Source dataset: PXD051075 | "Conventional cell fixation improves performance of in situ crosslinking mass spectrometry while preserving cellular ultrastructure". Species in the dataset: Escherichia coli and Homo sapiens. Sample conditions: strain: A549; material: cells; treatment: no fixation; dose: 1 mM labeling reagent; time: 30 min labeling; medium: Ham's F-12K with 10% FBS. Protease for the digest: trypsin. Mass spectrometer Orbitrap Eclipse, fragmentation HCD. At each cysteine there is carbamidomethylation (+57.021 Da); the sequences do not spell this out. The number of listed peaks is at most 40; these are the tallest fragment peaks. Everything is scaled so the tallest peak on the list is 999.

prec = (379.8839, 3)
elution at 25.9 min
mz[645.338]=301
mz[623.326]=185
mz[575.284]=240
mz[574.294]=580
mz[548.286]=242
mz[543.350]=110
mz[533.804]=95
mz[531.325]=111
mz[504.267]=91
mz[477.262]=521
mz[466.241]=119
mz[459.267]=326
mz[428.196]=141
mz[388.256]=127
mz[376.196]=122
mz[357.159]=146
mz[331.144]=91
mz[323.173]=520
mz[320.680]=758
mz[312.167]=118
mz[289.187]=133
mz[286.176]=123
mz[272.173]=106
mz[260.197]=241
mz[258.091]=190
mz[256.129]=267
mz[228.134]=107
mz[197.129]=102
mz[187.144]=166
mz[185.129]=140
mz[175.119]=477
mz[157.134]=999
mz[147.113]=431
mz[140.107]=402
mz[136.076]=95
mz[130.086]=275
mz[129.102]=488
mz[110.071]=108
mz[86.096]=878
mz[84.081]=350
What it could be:
1. ALK[Propionyl]EPPRDR (high)
Molecular formula: C49H84N16O15; Precursor error: -0.3 ppm; Matched intensity: 40%; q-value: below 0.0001; Observed mass: 1136.630 Da; Order taken from the database: K3-E4, P5-D8
Ions assigned:
imm(L/I) 86.096
a(2) 157.134
y(1) 175.119
b(2) 185.129
y(5)-NH3++ 312.167
y(5)++ 320.680
y(6)-H2O++ 376.196
PPRD internal 466.241
y(7)++ 477.262
y(8)++ 533.804
y(5)-NH3 623.326